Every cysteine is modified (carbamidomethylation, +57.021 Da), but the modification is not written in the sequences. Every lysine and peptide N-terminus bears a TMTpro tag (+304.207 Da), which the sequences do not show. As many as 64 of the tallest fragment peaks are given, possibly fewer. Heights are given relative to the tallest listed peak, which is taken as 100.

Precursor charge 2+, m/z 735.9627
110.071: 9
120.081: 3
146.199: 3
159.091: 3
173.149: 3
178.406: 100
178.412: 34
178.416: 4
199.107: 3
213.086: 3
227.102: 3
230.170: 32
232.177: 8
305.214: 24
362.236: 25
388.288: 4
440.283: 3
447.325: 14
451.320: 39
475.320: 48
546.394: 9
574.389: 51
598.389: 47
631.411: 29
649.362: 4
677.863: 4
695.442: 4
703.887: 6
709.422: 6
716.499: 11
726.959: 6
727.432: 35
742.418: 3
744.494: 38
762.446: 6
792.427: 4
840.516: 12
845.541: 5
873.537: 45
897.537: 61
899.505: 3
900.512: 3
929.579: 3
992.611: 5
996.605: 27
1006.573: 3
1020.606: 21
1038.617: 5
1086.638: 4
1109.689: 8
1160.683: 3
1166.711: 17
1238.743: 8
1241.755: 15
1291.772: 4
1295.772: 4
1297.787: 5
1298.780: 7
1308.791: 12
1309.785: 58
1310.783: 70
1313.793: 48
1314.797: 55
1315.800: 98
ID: GLVGIEFK, 99%
PTMs: only the fixed ones
Chemical formula: C57[13C]14H117N11[15N]4O17
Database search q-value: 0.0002
Source protein: Desmoplakin (DSP, P15924)
Protein positions: 2319-2326
Species: Homo sapiens
Neutral mass: 1469.911 Da
Residues the ladder does not order: none
Annotation:
451.32	y1
598.39	y2
727.43	y3
840.52	y4
897.54	y5
996.61	y6
1109.69	y7
362.24	b1
475.32	b2
574.39	b3
631.41	b4
744.49	b5
873.54	b6
1020.61	b7
709.42	y3-H2O
447.33	a2
546.39	a3
716.50	a5
845.54	a6
992.61	a7
726.96	prec-H2O²⁺
120.08	Imm-F
305.21	tag ion

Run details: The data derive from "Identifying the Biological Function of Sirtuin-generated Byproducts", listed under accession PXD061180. Source organism: Homo sapiens. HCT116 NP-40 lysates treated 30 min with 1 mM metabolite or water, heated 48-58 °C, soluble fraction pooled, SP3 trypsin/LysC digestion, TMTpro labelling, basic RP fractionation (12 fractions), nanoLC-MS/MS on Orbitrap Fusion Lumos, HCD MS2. Sample details: strain: HCT116; material: cell lysate; extract: soluble fraction after 48-58 °C heat gradient; multiplexed treatments: water control, O-acetyl-ADP-ribose, ADP-ribose, nicotinamide, NAD, AMP (1 mM each). Proteins were proteolysed with trypsin. Mass spectrometer Orbitrap Fusion Lumos, fragmentation HCD.